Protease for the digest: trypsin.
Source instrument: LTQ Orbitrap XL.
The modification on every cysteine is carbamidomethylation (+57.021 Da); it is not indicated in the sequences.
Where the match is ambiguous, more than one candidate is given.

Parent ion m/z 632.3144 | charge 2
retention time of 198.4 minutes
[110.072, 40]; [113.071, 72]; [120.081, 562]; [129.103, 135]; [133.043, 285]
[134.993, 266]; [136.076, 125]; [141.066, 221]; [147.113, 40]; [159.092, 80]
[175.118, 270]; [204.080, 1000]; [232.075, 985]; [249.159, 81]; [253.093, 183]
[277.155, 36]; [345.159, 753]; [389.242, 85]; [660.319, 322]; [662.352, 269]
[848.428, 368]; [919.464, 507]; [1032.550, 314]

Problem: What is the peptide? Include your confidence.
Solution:
- CALAWSWLEK, probability 0.99

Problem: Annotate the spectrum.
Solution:
  129.103 y1-H2O
  133.043 a1
  147.113 y1
  159.092 immonium W
  204.080 a2
  232.075 b2
  345.159 b3
  389.242 y3
  662.352 y5
  848.428 y6
  919.464 y7
  1032.550 y8

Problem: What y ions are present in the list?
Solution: y1, y3, y5, y6, y7 and y8.